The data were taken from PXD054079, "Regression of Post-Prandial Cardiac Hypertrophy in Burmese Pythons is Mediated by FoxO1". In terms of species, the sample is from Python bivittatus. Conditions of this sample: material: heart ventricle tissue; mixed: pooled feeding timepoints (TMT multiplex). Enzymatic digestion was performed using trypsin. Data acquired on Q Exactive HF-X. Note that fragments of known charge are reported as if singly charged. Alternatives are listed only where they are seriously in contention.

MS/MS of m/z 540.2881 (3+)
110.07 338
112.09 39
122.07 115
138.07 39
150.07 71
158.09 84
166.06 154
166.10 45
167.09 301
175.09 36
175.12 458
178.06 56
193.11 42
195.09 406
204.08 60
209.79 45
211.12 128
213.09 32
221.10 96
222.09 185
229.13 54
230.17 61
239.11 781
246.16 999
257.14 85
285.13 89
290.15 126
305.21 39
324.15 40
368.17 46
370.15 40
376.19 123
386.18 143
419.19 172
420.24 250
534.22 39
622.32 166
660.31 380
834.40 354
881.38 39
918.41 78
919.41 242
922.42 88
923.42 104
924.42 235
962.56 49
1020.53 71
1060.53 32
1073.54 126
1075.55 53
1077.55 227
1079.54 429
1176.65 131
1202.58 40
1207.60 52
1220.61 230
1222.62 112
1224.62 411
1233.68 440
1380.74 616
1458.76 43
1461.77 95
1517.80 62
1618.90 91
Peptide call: THFGPLK(tmtpro)DEDR
Confidence in the match: 99%
Competing matches: nothing close
Mods: a TMTpro tag on K7
Elemental formula: C65[13C]7H112N18[15N]2O22
Mass error: -0.7 ppm
Cleavages seen: 8 of 10
Taxon: Python bivittatus
Observed mass: 1617.842 Da
Order taken from the database: P5-K7
Peaks accounted for: 175.12 -> y1 +R | 290.15 -> y2 +D | 419.19 -> y3 +E | 534.22 -> y4 +D | 1176.65 -> y7 +PLK(tmtpro) | 1233.68 -> y8 +G | 1380.74 -> y9 +F | 1517.80 -> y10 +H | 239.11 -> b2 +TH | 386.18 -> b3 +F | 158.09 -> y1-NH3 | 221.10 -> b2-H2O | 368.17 -> b3-H2O | 211.12 -> a2 | 110.07 -> Imm-H | 112.09 -> Imm-R-NH3 | 305.21 -> intact tag